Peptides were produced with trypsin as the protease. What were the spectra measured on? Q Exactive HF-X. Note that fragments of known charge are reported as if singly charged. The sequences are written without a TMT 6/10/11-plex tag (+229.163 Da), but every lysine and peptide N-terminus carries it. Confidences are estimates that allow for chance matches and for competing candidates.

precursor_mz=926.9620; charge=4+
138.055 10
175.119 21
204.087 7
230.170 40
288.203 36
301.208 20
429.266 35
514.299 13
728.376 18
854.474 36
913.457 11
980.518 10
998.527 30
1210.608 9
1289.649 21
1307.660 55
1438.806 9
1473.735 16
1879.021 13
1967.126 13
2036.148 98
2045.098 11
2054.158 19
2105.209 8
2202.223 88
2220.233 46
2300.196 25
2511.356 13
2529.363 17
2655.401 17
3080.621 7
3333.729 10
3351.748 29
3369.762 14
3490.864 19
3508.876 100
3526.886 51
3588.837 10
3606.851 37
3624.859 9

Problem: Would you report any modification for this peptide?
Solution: Yep: phosphorylation on S14 and phosphorylation on S16.

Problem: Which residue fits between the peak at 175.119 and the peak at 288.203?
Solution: For a gap of 113.084, the match is leucine or isoleucine (L/I), with residue mass 113.084.

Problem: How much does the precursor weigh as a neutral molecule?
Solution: The m/z less the proton mass (1.00728), all multiplied by 4, is 3703.819 Da.

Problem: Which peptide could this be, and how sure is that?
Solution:
1. AQPSDNAPAKGNKS[Phospho]PS[Phospho]PPDGSPAATPEIR, firm

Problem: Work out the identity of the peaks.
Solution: 175.12 [y1], 230.17 [intact tag], 288.20 [y2], 301.21 [b1], 429.27 [b2], 514.30 [y4], 728.38 [b5], 854.47 [y8], 913.46 [b7], 980.52 [y10-H2O], 998.53 [y10], 1210.61 [y12], 1289.65 [y13-H2O], 1307.66 [y13], 1438.81 [b10], 1473.74 [y15-H3PO4], 1967.13 [b13], 2036.15 [b14-H3PO4], 2300.20 [b16-H3PO4]

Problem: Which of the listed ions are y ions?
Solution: y1, y2, y4, y8, y10, y12 and y13.

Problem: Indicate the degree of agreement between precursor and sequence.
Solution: Taking 926.9627 as the calculated m/z, the error equals -0.7 ppm.

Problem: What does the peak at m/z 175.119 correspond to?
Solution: The annotation at m/z 175.119 is y1, which stands for the last residue (R), charge 1+.